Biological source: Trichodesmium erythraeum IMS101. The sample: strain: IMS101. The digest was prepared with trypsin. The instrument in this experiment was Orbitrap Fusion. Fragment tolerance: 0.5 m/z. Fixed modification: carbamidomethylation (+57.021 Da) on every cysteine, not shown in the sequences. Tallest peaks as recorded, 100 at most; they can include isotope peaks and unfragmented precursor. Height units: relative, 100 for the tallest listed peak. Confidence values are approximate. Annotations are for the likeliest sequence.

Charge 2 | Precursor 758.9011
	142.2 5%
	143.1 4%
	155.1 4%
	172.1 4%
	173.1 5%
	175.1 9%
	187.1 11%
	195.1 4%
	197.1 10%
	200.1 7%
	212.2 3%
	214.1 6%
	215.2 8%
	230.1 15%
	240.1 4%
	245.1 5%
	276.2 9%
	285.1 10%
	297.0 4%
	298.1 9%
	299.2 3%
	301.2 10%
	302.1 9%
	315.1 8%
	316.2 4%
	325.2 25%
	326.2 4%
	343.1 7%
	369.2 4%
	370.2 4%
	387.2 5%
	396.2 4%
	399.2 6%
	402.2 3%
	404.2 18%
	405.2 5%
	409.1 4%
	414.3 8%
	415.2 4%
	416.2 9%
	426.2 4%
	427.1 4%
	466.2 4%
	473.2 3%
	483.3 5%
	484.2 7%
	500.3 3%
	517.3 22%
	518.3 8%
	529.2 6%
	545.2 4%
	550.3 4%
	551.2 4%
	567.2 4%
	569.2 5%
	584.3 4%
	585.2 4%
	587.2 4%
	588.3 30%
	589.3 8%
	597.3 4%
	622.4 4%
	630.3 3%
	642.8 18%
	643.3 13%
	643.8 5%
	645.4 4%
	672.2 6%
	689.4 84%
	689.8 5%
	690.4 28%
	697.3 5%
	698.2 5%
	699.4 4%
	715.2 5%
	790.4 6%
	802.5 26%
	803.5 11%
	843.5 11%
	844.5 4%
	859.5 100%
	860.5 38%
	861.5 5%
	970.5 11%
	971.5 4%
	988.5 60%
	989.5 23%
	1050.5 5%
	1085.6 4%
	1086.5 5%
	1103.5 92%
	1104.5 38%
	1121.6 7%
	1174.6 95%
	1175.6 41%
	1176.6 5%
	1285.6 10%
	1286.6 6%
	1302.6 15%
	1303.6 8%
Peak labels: 859.5: y8, 1174.6: y11, 1103.5: y10, 689.4: y6, 988.5: y9, 1175.6: y11 13C, 1104.5: y10 13C, 860.5: y8 13C, 588.3: y5, 802.5: y7, 325.2: b3-H2O, 989.5: y9 13C, 517.3: y4, 642.8: y12-H2O^2+, 404.2: y3, 1302.6: y12, 803.5: y7 13C, 970.5: y9-H2O, 187.1: a2, 197.1: b2-H2O, 1285.6: y12-NH3, 276.2: y2, 175.1: y1, 414.3: b4, 518.3: y4 13C, 589.3: y5 13C, 315.1: a3, 1303.6: y12 13C, 215.2: b2, 343.1: b3, 529.2: b5, 1286.6: y12-NH3 13C, 387.2: y3-NH3, 1086.5: y10-NH3, 405.2: y3 13C, 697.3: b7-H2O, 396.2: b4-H2O, 630.3: a6, 500.3: y4-NH3
Peptide matches:
1. ITQADEGITALQTR, 99%
Modifications: none | Precursor mass error: -1.1 ppm | Share of listed intensity explained: 72% | Backbone bonds with an ion: 12 of 13 | Protein match: Cell division protein FtsZ (ftsZ, Q10Y59) | Residues: 198-211